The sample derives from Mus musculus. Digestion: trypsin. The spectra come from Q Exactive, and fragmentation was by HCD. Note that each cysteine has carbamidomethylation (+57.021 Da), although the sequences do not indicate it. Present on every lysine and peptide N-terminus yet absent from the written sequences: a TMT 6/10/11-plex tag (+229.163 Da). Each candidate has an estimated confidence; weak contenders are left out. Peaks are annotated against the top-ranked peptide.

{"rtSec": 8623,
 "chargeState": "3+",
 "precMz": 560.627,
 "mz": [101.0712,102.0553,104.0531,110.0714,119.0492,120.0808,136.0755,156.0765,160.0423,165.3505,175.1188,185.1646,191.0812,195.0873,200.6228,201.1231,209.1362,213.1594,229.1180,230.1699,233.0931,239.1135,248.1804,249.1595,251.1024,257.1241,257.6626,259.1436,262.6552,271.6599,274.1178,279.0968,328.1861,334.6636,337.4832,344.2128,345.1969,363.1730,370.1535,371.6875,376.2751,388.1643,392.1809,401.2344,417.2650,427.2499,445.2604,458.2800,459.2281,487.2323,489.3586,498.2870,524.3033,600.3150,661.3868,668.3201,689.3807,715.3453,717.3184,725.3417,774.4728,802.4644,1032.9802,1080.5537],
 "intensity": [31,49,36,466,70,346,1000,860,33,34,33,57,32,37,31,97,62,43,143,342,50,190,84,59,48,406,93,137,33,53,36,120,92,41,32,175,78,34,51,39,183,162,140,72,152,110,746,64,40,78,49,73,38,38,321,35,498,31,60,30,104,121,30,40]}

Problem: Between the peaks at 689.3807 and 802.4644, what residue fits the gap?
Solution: Taking the difference yields 113.0837, in agreement with leucine or isoleucine (L/I), residue mass 113.0841.

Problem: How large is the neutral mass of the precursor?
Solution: Taking the proton mass 1.00728 off the m/z and then multiplying by 3 gives 1678.859 Da.

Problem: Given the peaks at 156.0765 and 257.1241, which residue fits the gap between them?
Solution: The gap is 101.0476, which matches threonine (T), residue mass 101.0477.

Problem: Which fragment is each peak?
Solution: immonium M (104.0531) | immonium H (110.0714) | immonium F (120.0808) | immonium Y (136.0755) | y1+ (156.0765) | internal LV-CO (185.1646) | internal DL-CO (201.1231) | internal LV (213.1594) | internal DL (229.1180) | cleaved tag (230.1699) | internal MT (233.0931) | y2-H2O+ (239.1135) | internal YD-CO (251.1024) | y2+ (257.1241) | internal YD (279.0968) | internal DLV (328.1861) | b1+ (344.2128) | y3-H2O+ (370.1535) | y3+ (388.1643) | internal LYD (392.1809) | a2+ (417.2650) | b2-H2O+ (427.2499) | b2+ (445.2604) | internal DLVM (459.2281) | y4+ (487.2323) | b3-H2O+ (524.3033) | y5+ (600.3150) | a4+ (661.3868) | b4+ (689.3807) | y6+ (715.3453) | a5+ (774.4728) | b5+ (802.4644) | b7+ (1080.5537)

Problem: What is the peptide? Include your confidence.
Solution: NTPFLYDLVMTH
Certainty: 0.99

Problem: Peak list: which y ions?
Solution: y1, y2, y3, y4, y5 and y6.